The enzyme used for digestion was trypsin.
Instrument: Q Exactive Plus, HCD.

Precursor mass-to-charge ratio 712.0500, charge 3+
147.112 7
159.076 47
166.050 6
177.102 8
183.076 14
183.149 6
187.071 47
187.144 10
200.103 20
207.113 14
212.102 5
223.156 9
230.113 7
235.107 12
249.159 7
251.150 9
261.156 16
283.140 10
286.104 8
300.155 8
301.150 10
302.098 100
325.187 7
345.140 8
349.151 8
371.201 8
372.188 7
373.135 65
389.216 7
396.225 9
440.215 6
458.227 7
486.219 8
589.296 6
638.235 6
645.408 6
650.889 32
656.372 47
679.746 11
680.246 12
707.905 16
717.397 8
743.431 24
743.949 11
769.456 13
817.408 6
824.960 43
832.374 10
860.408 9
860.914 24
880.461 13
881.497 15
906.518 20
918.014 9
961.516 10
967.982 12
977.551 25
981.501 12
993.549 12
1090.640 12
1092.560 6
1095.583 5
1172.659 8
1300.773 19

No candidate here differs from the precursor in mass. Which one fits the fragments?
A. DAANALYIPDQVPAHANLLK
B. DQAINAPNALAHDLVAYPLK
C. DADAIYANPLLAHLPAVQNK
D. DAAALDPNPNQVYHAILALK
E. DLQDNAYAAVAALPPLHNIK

C, namely DADAIYANPLLAHLPAVQNK.

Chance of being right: 99%
Peak assignments: 147.112 -> y1, 159.076 -> a2, 187.071 -> b2, 207.113 -> internal-YA-CO, 212.102 -> internal-NP, 223.156 -> internal-HL-CO, 235.107 -> internal-YA, 251.150 -> internal-HL, 261.156 -> y2, 283.140 -> internal-ANP, 300.155 -> internal-DAI, 302.098 -> b3, 325.187 -> internal-NPL, 345.140 -> a4, 349.151 -> internal-YAN, 371.201 -> y3-H2O, 372.188 -> y3-NH3, 373.135 -> b4, 389.216 -> y3, 396.225 -> internal-ANPL, 458.227 -> a5, 486.219 -> b5, 645.408 -> internal-PLLAHL, 650.889 -> y12++, 656.372 -> y6, 707.905 -> y13++, 743.431 -> y14++, 769.456 -> y7, 824.960 -> y15++, 881.497 -> y16++, 906.518 -> y8, 977.551 -> y9, 1090.640 -> y10, 1300.773 -> y12